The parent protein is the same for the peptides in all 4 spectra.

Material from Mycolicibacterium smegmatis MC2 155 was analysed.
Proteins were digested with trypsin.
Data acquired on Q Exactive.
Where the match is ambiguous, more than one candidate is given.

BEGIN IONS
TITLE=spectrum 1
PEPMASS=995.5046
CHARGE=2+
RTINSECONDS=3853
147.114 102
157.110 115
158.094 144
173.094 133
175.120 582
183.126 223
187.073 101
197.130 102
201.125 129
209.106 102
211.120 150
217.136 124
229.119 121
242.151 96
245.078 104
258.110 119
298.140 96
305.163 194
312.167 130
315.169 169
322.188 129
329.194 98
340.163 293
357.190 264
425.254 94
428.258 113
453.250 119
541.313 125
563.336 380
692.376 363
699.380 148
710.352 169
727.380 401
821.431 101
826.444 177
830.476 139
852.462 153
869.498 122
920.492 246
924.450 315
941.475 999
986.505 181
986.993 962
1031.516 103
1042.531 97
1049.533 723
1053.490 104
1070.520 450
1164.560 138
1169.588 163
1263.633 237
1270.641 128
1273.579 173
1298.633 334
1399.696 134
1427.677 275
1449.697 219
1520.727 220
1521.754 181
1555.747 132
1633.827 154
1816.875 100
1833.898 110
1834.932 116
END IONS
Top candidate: RAEIAGEVDEVEEQLFR
Match confidence: 0.99
Fragment ions: 175.120 y1; 322.188 y2; 563.336 y4; 692.376 y5; 920.492 y7; 1049.533 y8; 1164.560 y9; 1263.633 y10; 1449.697 y12; 1520.727 y13; 1633.827 y14; 1833.898 y16; 357.190 b3; 541.313 b5; 727.380 b7; 826.444 b8; 941.475 b9; 1070.520 b10; 1169.588 b11; 1298.633 b12; 1427.677 b13; 1555.747 b14; 157.110 y1-H2O; 158.094 y1-NH3; 305.163 y2-NH3; 1031.516 y8-H2O; 1816.875 y16-NH3; 211.120 b2-NH3; 340.163 b3-NH3; 453.250 b4-NH3; 710.352 b7-NH3; 924.450 b9-NH3; 1053.490 b10-NH3; 329.194 a3; 699.380 a7; 1042.531 a10; 1270.641 a12; 986.505 precursor-H2O(2+); 986.993 precursor-NH3(2+); 187.073 int. GE; 201.125 int. EV-CO; 229.119 int. EV; 242.151 int. QL; 245.078 int. DE; 258.110 int. EQ

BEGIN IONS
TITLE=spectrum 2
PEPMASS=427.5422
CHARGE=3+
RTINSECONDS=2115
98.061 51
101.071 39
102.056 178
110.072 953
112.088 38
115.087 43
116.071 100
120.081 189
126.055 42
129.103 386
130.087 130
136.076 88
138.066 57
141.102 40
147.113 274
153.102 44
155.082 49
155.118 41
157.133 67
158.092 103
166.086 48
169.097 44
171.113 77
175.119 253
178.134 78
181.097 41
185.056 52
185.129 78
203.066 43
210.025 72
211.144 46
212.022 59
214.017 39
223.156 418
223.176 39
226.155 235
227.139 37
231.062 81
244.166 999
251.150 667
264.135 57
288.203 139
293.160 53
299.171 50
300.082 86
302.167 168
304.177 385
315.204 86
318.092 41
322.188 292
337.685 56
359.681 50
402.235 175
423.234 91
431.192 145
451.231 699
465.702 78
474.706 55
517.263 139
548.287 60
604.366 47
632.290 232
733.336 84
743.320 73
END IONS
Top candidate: HLAEPTDDSAPK
Match confidence: 0.99
Fragment ions: 147.113 y1; 244.166 y2; 315.204 y3; 402.235 y4; 517.263 y5; 632.290 y6; 733.336 y7; 251.150 b2; 322.188 b3; 451.231 b4; 548.287 b5; 129.103 y1-H2O; 130.087 y1-NH3; 226.155 y2-H2O; 227.139 y2-NH3; 304.177 b3-H2O; 431.192 b8-H2O(2+); 474.706 b9-H2O(2+); 223.156 a2; 423.234 a4; 141.102 int. AP-CO; 157.133 int. LA-CO; 169.097 int. AP; 185.056 int. DS-H2O; 185.129 int. LA; 203.066 int. DS; 231.062 int. DD; 300.082 int. DDS-H2O; 318.092 int. DDS; 102.056 E immonium; 110.072 H immonium

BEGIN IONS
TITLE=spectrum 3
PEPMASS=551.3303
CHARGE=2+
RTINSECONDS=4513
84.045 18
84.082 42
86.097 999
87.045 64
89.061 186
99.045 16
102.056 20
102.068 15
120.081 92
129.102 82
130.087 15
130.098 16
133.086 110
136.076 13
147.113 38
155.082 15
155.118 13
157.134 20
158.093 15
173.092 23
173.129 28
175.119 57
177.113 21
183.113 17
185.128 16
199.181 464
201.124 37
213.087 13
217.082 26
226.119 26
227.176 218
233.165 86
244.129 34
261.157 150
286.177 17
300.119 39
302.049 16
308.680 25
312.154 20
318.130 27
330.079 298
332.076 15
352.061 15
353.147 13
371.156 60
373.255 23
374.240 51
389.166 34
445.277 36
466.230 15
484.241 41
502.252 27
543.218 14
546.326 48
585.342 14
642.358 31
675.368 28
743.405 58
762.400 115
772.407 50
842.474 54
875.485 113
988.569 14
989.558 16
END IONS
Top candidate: LLLSETALNK
Match confidence: 0.99
Fragment ions: 147.113 y1; 261.157 y2; 374.240 y3; 445.277 y4; 546.326 y5; 675.368 y6; 762.400 y7; 875.485 y8; 988.569 y9; 227.176 b2; 129.102 y1-H2O; 130.087 y1-NH3; 244.129 y2-NH3; 199.181 a2; 155.082 int. TA-H2O; 157.134 int. AL-CO; 173.092 int. TA; 173.129 int. LS-CO; 183.113 int. LS-H2O; 185.128 int. AL; 201.124 int. LS; 217.082 int. SE; 286.177 int. TAL; 300.119 int. SET-H2O; 318.130 int. SET; 389.166 int. SETA; 84.045 E-H2O immonium; 84.082 K-NH3 immonium; 86.097 L/I immonium; 102.056 E immonium

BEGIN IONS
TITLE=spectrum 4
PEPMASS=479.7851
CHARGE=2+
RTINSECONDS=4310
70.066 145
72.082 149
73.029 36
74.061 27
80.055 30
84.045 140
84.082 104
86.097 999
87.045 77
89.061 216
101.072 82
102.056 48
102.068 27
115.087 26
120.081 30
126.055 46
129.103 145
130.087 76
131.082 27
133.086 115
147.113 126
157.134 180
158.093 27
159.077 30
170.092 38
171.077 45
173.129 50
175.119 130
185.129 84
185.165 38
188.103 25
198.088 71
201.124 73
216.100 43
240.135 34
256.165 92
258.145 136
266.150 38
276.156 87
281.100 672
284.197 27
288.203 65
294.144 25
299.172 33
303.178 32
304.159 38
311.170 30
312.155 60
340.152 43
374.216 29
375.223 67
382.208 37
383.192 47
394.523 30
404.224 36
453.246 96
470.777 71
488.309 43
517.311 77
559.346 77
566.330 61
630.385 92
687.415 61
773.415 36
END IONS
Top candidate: QSLAALVEK
Match confidence: 0.99
Fragment ions: 147.113 y1; 276.156 y2; 375.223 y3; 488.309 y4; 559.346 y5; 630.385 y6; 216.100 b2; 129.103 y1-H2O; 130.087 y1-NH3; 258.145 y2-H2O; 198.088 b2-H2O; 311.170 b3-H2O; 312.155 b3-NH3; 382.208 b4-H2O; 383.192 b4-NH3; 453.246 b5-H2O; 566.330 b6-H2O; 101.072 a1; 188.103 a2; 470.777 precursor-H2O(2+); 157.134 int. LA-CO; 173.129 int. SL-CO; 185.129 int. LA; 201.124 int. SL; 256.165 int. LAA; 284.197 int. ALV; 72.082 V immonium; 84.045 E-H2O immonium; 84.082 K-NH3 immonium; 86.097 L/I immonium; 102.056 E immonium

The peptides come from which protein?
ATP synthase subunit b-delta (atpFH, A0R203).

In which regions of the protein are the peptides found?
QSLAALVEK (178-186), LLLSETALNK (212-221), HLAEPTDDSAPK (222-233), RAEIAGEVDEVEEQLFR (282-298).

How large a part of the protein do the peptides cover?
11%, that is 48 of 445 residues.